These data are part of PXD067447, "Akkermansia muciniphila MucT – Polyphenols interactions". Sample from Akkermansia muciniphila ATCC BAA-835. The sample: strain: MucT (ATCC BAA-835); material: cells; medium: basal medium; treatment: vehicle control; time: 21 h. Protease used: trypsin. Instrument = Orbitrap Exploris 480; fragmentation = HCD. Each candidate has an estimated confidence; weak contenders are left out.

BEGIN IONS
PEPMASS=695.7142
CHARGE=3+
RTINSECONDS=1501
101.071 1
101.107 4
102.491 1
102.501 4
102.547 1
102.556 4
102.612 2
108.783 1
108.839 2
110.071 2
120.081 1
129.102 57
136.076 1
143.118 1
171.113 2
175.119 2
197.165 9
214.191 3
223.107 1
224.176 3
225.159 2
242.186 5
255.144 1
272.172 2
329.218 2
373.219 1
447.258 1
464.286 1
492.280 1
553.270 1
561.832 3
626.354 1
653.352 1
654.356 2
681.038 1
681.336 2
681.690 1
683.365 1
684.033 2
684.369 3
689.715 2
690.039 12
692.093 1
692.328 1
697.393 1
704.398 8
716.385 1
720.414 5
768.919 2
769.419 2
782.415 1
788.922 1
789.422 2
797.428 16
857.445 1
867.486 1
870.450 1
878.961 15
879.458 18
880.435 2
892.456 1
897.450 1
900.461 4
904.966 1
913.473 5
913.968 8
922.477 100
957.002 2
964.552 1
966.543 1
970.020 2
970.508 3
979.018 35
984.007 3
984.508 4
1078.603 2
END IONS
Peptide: KISYGEGVERVFPLHTPR (confidence 99%)
Modifications: none
Molecular formula: C95H149N27O26
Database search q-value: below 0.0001
Protein's organism: Akkermansia muciniphila
Neutral mass: 2084.121 Da
Stretches of unproven order: G7-V8, P13-H15
Annotated peaks: 101.11 [a1], 110.07 [imm H], 120.08 [imm F], 136.08 [imm Y], 175.12 [y1], 214.19 [a2], 224.18 [b2-H2O], 225.16 [b2-NH3], 242.19 [b2], 255.14 [y2-NH3], 272.17 [y2], 329.22 [b3], 373.22 [y3], 464.29 [a4], 492.28 [b4], 561.83 [y9++], 626.35 [y10++], 683.37 [b12++], 689.72 [prec-H2O+++], 690.04 [prec-NH3+++], 704.40 [y12++], 720.41 [y6], 768.92 [y13++], 769.42 [y13++ M+1], 788.92 [y14-NH3++], 789.42 [y14-NH3++ M+1], 797.43 [y14++], 867.49 [y7], 870.45 [y15-NH3++], 878.96 [y15++], 879.46 [y15++ M+1], 913.47 [y16-H2O++], 913.97 [y16-NH3++], 922.48 [y16++], 966.54 [y8], 970.02 [y17-H2O++], 970.51 [y17-NH3++], 979.02 [y17++]